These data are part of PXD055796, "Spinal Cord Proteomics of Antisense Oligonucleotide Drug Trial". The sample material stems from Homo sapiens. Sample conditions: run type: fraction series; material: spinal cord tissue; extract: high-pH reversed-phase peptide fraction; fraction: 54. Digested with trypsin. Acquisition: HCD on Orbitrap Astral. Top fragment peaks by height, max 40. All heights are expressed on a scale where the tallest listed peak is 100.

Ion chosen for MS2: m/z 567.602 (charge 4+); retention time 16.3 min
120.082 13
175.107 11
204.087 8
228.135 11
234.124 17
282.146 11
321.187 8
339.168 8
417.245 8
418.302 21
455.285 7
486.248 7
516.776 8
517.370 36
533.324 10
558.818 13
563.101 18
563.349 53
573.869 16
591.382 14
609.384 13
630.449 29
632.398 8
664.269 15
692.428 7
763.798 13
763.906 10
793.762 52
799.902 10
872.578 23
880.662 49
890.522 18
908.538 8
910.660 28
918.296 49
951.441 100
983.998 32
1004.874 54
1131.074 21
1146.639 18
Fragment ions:
609.38,y3
908.54,y6
418.30,b1
517.37,b2
630.45,b3
872.58,b5
591.38,y3-H2O
692.43,y4-H2O
890.52,y6-H2O
563.10,p-H2O^4
563.35,p-NH3^4
455.29,internal VLLE
120.08,immonium F
Assignment: (tmtpro)-LVLLELNFLPTTGTK(tmtpro)
Chance of being right: 0.90
Explained intensity: 31% | Cleavages seen: 6 of 14 | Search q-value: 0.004 | From protein: 26S proteasome non-ATPase regulatory subunit 8 (PSMD8, P48556) | Protein positions: 121-135 | Order taken from the database: L4-E5, L6-L9, P10-T12, G13-K15